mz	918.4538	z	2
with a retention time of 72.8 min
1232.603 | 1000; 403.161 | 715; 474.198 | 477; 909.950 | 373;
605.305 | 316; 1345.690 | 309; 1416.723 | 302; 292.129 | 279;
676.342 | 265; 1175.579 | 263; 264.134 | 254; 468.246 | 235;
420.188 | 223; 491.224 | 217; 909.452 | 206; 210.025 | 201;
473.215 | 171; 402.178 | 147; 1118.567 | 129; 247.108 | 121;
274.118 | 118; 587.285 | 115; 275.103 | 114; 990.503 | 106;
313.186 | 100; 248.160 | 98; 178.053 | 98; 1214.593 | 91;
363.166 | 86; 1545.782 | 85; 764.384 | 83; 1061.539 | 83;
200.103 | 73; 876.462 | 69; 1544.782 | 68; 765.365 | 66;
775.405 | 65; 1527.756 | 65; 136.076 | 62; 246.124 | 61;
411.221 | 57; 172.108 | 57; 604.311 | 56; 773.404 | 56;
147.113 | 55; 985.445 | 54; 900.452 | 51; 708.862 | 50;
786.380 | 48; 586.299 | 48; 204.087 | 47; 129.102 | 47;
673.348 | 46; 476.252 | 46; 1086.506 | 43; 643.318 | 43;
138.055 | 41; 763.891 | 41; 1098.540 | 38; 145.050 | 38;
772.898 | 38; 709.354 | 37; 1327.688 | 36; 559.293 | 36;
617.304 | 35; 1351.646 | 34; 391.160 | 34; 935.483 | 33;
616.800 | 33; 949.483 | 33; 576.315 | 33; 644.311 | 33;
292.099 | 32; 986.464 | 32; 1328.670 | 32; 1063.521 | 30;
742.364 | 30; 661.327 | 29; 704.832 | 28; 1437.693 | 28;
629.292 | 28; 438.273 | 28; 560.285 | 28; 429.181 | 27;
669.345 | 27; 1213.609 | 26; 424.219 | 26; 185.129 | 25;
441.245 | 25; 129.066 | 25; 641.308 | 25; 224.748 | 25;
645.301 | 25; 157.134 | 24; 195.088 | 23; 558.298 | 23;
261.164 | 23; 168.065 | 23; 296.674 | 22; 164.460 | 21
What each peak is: 147.11 (y_1), 248.16 (y_2), 411.22 (y_3), 468.25 (y_4), 605.31 (y_5), 676.34 (y_6), 775.41 (y_7), 876.46 (y_8), 990.50 (y_9), 1061.54 (y_10), 1118.57 (y_11), 1175.58 (y_12), 1232.60 (y_13), 616.80 (y_13 2+), 1345.69 (y_14), 673.35 (y_14 2+), 1416.72 (y_15), 708.86 (y_15 2+), 1544.78 (y_16), 772.90 (y_16 2+), 292.13 (b_2), 420.19 (b_3), 491.22 (b_4), 604.31 (b_5), 661.33 (b_6), 129.10 (y_1-H2O), 1327.69 (y_14-H2O), 1328.67 (y_14-NH3), 1527.76 (y_16-NH3), 763.89 (y_16-H2O 2+), 764.38 (y_16-NH3 2+), 274.12 (b_2-H2O), 275.10 (b_2-NH3), 402.18 (b_3-H2O), 403.16 (b_3-NH3), 473.22 (b_4-H2O), 474.20 (b_4-NH3), 586.30 (b_5-H2O), 587.29 (b_5-NH3), 643.32 (b_6-H2O), 644.31 (b_6-NH3), 1213.61 (b_13-H2O), 1214.59 (b_13-NH3), 1351.65 (b_14-NH3), 704.83 (b_15-NH3 2+), 264.13 (a_2), 576.32 (a_5), 909.45 (prec-H2O 2+), 909.95 (prec-NH3 2+), 129.07 (internal GA), 157.13 (internal AL-CO), 172.11 (internal QA-CO), 185.13 (internal AL), 195.09 (internal HG), 200.10 (internal QA), 313.19 (internal QAL), 363.17 (internal YQA), 476.25 (internal YQAL), 136.08 (immonium Y), 617.30 (y_13 2+ iso1), 773.40 (y_16 2+ iso1), 1545.78 (y_16 iso1)
Suggested sequence: QYQALGGGANTVAHGYTK
Confidence: 99%
PTMs: none | Monoisotopic mass: 1834.8962 Da | Matched intensity: 84% | From protein: Aquaporin PIP1-1 (PIP1-1, P61837) | Location: 157-174 | Protein's organism: Arabidopsis thaliana | Measured neutral mass: 1834.893 Da | Order taken from the database: Q1-Y2

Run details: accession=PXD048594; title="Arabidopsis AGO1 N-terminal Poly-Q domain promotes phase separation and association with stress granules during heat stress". The analysed material came from Arabidopsis thaliana. GFP-trap magnetic IP from ground seedlings, on-bead trypsin digestion, nanoLC-MS/MS on Q Exactive Plus with EASY-nanoLC 1000; Mascot and Proline spectral counts. The sample: material: seedlings, GFP immunoprecipitate. For digestion, trypsin was used. Measurements were performed with Q Exactive Plus as the instrument.